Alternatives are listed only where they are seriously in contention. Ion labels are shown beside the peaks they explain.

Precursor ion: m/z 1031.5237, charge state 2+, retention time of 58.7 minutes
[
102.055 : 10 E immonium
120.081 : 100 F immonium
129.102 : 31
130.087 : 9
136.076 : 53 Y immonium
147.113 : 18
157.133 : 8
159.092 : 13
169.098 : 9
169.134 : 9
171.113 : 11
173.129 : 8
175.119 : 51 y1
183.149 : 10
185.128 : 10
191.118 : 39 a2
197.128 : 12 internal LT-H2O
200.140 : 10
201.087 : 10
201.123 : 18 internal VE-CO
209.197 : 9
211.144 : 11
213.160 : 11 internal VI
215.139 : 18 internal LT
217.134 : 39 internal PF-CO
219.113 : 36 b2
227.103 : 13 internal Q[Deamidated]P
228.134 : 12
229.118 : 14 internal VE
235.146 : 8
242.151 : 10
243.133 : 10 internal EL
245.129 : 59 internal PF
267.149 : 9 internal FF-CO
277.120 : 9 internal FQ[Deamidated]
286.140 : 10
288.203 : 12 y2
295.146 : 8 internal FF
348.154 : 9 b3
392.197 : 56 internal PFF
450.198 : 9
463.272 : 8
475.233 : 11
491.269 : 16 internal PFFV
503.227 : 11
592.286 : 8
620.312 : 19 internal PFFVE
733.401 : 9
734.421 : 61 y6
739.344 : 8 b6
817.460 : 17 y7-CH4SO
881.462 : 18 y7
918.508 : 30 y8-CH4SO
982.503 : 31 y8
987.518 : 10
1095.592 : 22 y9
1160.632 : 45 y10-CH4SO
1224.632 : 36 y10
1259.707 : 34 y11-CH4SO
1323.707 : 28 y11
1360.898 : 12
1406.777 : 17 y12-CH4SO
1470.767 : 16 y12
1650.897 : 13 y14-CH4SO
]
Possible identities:
  AFQ[Deamidated]PFFVELTM[Oxidation]PYSVIR | 99%
Molecular formula: C99H144N20O26S; Calculated mass: 2061.0281 Da; Matched intensity: 77%; Neutral mass: 2061.033 Da

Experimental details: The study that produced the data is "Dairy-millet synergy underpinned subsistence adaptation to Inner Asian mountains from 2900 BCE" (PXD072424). This sample is of Homo sapiens origin. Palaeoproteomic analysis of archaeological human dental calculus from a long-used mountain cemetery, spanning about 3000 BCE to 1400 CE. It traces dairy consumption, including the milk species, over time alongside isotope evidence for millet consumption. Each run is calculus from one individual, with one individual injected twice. Sample conditions: material: dental calculus; extract: EDTA demineralization, FASP tryptic digest. Protein cleavage by trypsin. Mass spectrometer used: Q Exactive HF.